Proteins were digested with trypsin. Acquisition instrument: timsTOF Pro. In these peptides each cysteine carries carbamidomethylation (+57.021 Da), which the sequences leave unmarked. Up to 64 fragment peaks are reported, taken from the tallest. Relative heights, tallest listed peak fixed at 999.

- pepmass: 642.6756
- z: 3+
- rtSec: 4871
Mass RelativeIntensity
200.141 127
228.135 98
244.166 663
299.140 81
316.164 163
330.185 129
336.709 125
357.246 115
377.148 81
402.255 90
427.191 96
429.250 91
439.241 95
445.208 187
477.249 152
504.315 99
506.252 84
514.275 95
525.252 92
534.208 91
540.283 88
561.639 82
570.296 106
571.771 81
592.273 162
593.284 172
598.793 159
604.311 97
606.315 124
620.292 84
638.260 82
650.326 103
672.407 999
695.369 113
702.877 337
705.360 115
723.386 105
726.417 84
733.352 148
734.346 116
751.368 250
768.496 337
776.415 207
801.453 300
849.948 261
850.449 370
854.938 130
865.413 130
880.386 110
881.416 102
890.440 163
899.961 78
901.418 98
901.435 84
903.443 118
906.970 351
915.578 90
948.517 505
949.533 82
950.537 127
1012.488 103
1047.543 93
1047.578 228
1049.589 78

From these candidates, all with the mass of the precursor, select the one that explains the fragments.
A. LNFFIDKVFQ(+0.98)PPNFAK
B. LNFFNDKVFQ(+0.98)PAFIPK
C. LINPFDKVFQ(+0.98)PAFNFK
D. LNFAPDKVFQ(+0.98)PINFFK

(B)

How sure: very high
Assignments: a2 = 200.141, b2 = 228.135, y2 = 244.166, internal PAF = 316.164, y6²⁺ = 336.709, y3 = 357.246, internal FND = 377.148, internal PAFI = 429.250, internal FQ(+0.98)PA = 445.208, y4 = 504.315, y6 = 672.407, y12²⁺ = 702.877, y13²⁺ = 776.415, y7 = 801.453, y14²⁺ = 849.948, y14²⁺ 13C = 850.449, y15²⁺ = 906.970, y8 = 948.517, y9 = 1047.578